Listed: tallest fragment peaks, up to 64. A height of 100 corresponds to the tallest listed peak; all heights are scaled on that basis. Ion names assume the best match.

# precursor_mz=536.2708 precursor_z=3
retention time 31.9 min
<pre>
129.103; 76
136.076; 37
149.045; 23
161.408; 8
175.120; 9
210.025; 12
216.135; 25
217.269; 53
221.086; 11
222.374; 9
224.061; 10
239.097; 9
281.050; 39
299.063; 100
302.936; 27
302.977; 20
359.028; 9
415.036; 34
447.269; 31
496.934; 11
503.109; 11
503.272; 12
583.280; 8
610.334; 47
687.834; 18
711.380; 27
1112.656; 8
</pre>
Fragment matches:
| m/z | ion |
|---|---|
| 129.103 | y1-H2O |
| 136.076 | imm Y |
| 216.135 | b2 |
| 447.269 | y4 |
| 610.334 | y5 |
| 687.834 | y11-NH3++ |
| 711.380 | y6 |
Assignment: SKQFYNQTYGSRK
Est. probability: 90%
Formula: C71H107N21O22; Calculated monoisotopic mass: 1605.7900 Da; Error: +0.4 ppm; Explained intensity: 38%; Bond coverage: 4 of 12; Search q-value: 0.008; Source protein: OTU domain-containing protein 4 (OTUD4, Q01804); Taxon: Homo sapiens; Neutral mass: 1605.791 Da; Stretches of unproven order: S1-K2, Q3-Q7, G10-K13

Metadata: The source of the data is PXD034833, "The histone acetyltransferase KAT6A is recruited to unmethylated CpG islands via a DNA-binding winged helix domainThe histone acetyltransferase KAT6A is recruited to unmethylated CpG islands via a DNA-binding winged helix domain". The origin of the sample is Homo sapiens. Whole cell NP-40 extracts; FLAG M2 agarose immunoprecipitation; on-bead trypsin digestion after reduction/alkylation; nanoLC C18 25 cm, 50-min gradient; Q Exactive HF data-dependent top10 acquisition, label free. Sample details: strain: HEK293; material: cells; extract: FLAG immunoprecipitation. Enzyme used for proteolysis: trypsin. The peptide ions were fragmented by HCD; the mass spectrometer was Q Exactive HF.